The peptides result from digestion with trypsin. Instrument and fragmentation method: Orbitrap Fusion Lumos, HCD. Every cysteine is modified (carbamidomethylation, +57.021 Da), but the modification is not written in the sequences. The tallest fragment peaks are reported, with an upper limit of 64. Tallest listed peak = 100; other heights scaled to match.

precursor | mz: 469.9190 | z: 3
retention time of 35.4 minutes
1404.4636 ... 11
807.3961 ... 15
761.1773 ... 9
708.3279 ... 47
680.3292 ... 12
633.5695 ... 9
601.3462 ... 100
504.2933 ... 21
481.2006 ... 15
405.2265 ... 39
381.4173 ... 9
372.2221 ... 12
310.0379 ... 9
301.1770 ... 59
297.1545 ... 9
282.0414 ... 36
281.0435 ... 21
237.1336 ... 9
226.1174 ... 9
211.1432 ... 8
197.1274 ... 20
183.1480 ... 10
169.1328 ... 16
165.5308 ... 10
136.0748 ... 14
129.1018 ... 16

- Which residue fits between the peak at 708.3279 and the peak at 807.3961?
  The residue matching the gap of 99.0682 is valine (V), residue mass 99.0684.

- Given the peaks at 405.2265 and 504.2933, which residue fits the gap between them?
  Gap of 99.0668 observed, consistent with residue mass 99.0684 for valine (V).

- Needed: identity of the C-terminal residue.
  R (arginine).

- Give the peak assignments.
  VP-28 internal (169.1328), VP internal (197.1274), b2 (237.1336), y5^2+ (301.1770), y3 (405.2265), b4 (481.2006), y4 (504.2933), y5 (601.3462), a7 (680.3292), b7 (708.3279), b8 (807.3961)

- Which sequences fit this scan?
  HVDEIGGVPVVMR
Est. probability: 99%